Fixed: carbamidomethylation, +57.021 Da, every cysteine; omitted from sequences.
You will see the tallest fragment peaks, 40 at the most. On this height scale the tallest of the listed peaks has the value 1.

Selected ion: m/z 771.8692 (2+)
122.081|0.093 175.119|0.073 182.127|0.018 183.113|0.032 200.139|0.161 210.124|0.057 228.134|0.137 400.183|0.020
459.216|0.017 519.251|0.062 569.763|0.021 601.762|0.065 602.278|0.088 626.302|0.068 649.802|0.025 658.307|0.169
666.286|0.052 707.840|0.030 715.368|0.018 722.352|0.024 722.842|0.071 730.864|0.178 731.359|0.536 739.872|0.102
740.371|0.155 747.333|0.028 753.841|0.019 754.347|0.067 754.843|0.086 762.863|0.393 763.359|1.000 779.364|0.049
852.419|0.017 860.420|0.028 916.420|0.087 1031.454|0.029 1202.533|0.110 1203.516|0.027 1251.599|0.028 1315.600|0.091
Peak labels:
175.119 y1
200.139 a2
210.124 b2-H2O
228.134 b2
400.183 int LGND
519.251 y4
569.763 y10-CH4SO^2
601.762 y10^2
626.302 y11-CH4SO^2
658.307 y11^2
666.286 y5
707.840 y12^2
715.368 y6-CH4SO
739.872 precursor-CH4SO^2
740.371 precursor-CH4SO^2 iso1
747.333 b7-NH3
762.863 precursor-H2O^2
763.359 precursor-NH3^2
779.364 y6
860.420 b8-NH3
916.420 y7
1031.454 y8
1202.533 y10
1251.599 y11-CH4SO
1315.600 y11
Interpretation: QVLGNDHLM(ox)SQER (99%)
Elemental formula: C62H103N21O23S; Precursor error: -1.2 ppm; Matched intensity: 70%; Source protein: Phycobilisome 32.1 kDa linker polypeptide, phycocyanin-associated, rod 2 (cpcC2, P73204); Species: Synechocystis sp.; Neutral mass: 1541.724 Da; Residues whose order the peaks leave open: G4-N5, S10-E12

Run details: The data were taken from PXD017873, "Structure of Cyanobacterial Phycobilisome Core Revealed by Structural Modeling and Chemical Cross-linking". The analysed material came from Synechocystis sp. PCC 6803 substr. GT-S. The study aims to model the structure of the cyanobacterial phycobilisome core and its coupling to the photosystems. Isolated phycobilisome core preparations were cross-linked with an isotope-coded cross-linker, and the cross-links were identified by mass spectrometry. The cross-link restraints were combined with homology modeling. Experimental condition: treatment: BS3 chemical cross-linking. The protease here was trypsin. The data come from Q Exactive HF.